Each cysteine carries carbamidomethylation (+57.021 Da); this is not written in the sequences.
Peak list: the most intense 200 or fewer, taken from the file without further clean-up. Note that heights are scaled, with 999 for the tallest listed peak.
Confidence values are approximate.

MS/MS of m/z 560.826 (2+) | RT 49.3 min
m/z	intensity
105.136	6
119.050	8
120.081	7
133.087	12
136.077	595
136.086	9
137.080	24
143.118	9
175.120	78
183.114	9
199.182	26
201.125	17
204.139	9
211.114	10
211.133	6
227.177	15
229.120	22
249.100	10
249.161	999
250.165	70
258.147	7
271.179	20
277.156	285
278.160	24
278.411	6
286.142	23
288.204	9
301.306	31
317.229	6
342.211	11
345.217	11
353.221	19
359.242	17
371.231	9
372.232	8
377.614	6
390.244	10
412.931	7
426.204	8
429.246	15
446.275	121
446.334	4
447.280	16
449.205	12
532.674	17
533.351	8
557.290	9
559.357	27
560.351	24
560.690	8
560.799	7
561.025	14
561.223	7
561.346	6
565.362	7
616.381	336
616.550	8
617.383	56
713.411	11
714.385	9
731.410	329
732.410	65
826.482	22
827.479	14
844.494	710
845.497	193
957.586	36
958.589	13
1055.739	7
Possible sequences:
- YILDGISALR (confident, 99%)
Monoisotopic mass: 1119.6288 Da
Explained intensity: 92%
Measured neutral mass: 1119.637 Da
Explained peaks:
m/z 175.120: y1
m/z 288.204: y2
m/z 359.242: y3
m/z 446.275: y4
m/z 616.381: y6
m/z 731.410: y7
m/z 844.494: y8
m/z 957.586: y9
m/z 277.156: b2
m/z 390.244: b3
m/z 271.179: y2-NH3
m/z 429.246: y4-NH3
m/z 714.385: y7-NH3
m/z 826.482: y8-H2O
m/z 249.161: a2
m/z 183.114: int. IS-H2O
m/z 199.182: int. IL-CO
m/z 201.125: int. IS
m/z 227.177: int. IL
m/z 229.120: int. LD
m/z 258.147: int. GIS
m/z 286.142: int. LDG
m/z 136.077: imm(Y)
m/z 137.080: imm(Y) iso1
m/z 250.165: a2 iso1
m/z 278.160: b2 iso1
m/z 447.280: y4 iso1
m/z 617.383: y6 iso1
m/z 732.410: y7 iso1
m/z 827.479: y8-H2O iso1
m/z 845.497: y8 iso1
m/z 958.589: y9 iso1

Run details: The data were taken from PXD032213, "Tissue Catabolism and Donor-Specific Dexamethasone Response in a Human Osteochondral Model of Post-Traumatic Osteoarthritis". The sample originates from Homo sapiens. The sample: material: explant culture medium; clinical group: normal (Collins grade 0-1); treatment: mechanical injury + TNF-alpha/IL-6/sIL-6R; dose: 60% strain impact; 25 ng/mL TNF-alpha + 50 ng/mL IL-6 + 250 ng/mL sIL-6R; time: pooled medium days 3-21; medium: low-glucose phenol red-free DMEM. The digest was prepared with trypsin. Run on Q Exactive HF-X, fragmented with HCD.